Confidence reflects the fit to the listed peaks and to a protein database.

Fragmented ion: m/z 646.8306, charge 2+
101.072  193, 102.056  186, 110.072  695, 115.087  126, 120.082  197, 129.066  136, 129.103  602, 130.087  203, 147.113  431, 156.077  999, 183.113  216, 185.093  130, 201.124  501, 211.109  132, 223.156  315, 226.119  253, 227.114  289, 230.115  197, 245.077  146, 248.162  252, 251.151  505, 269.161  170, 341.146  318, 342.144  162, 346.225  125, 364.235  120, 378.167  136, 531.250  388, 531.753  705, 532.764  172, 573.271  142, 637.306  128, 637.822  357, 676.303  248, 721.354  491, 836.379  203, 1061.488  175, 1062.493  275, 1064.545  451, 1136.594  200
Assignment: EVDEVKDVMTK
Confidence in the match: 90%
Other possibilities: none
Chemical formula: C54H93N13O21S
Theoretical neutral mass: 1291.6330 Da
Mass error: +10.6 ppm
Bond coverage: 3 of 10
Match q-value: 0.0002
Organism: Nematostella vectensis
Observed mass: 1291.647 Da
Order taken from the database: E1-V2, D3-M9
Fragment assignments: 102.056 (a1), 129.103 (y1-H2O), 130.087 (y1-NH3), 147.113 (y1), 201.124 (a2), 211.109 (b2-H2O), 248.162 (y2), 532.764 (y9 2+), 637.822 (parent-H2O 2+), 1064.545 (y9)

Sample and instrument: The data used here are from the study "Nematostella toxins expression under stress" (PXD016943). Sample: Nematostella vectensis. Experimental condition: material: whole polyps (3 females pooled); strain: North Carolina population; treatment: control (20 °C, normal conditions). Peptides were generated by digestion with trypsin. These are HCD spectra acquired on Q Exactive.